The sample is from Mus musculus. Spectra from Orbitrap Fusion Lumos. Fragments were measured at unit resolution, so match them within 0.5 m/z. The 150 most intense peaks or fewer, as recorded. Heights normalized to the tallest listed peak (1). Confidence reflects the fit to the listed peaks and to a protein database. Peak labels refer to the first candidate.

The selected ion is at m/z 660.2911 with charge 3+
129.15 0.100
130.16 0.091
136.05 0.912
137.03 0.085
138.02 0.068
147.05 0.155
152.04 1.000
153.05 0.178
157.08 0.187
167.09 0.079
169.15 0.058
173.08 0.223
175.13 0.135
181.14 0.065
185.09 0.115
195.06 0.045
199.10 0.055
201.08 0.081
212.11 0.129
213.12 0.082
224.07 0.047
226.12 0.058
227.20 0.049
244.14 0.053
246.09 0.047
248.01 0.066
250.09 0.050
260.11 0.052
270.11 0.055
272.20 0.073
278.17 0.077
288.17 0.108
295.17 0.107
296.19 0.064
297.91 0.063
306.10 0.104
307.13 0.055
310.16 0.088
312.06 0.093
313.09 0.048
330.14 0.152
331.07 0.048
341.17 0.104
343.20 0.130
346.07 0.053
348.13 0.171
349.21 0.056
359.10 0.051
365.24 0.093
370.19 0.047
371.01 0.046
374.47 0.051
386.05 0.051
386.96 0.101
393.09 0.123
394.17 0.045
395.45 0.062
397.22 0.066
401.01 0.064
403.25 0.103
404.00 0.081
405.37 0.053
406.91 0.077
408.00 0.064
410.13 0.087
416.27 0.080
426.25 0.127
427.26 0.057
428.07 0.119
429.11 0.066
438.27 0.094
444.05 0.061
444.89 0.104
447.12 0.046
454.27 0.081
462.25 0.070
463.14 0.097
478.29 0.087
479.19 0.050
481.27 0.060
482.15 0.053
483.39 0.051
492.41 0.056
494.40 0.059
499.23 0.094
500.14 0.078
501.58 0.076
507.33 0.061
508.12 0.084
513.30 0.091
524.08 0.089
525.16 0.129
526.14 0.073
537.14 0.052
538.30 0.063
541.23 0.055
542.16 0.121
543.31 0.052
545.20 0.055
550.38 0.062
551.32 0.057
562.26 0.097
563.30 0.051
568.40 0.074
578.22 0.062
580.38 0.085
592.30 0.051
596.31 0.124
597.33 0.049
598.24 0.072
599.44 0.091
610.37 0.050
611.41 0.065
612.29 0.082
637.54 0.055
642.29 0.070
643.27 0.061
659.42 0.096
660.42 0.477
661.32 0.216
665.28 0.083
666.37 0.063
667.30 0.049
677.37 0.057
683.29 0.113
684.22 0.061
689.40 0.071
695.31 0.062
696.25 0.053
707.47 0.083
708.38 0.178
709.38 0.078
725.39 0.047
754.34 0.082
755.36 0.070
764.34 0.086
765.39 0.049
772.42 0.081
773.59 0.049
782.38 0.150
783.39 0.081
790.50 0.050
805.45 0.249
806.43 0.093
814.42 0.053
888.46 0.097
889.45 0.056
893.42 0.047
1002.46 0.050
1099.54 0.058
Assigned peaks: 805.45: y7; 157.08: a2; 708.38: y6; 147.05: y1; 782.38: b8; 343.20: y3; 525.16: b5; 426.25: y4-H3PO4; 185.09: b2; 683.29: b7; 444.89: y8-H3PO4^2+; 403.25: y7^2+; 888.46: y8-H3PO4; 806.43: y7 M+1; 513.30: y5-H3PO4; 599.44: y10^2+; 764.34: b8-H2O; 707.47: y7-H3PO4; 665.28: b7-H2O; 612.29: b6; 754.34: a8; 783.39: b8 M+1; 167.09: b2-H2O; 709.38: y6 M+1; 397.22: b4; 1099.54: y10-H3PO4; 889.45: y8-H3PO4 M+1; 1002.46: y9-H3PO4; 610.37: y6-H3PO4; 246.09: y2
Best match: SPPDQSAVPNT(+79.97)PPST(+79.97)PVK (probable); SPPDQSAVPNT(+79.97)PPS(+79.97)TPVK (outside chance)
Theoretical neutral mass: 1977.8486 Da
Precursor error: +1.4 ppm
Backbone bonds with an ion: 11 of 17
From protein: Alpha-adducin (Add1, Q9QYC0)
Residues: 600-617
Precursor neutral mass: 1977.851 Da
Stretches of unproven order: S1-P2, P3-D4, P9-T11, P13-T15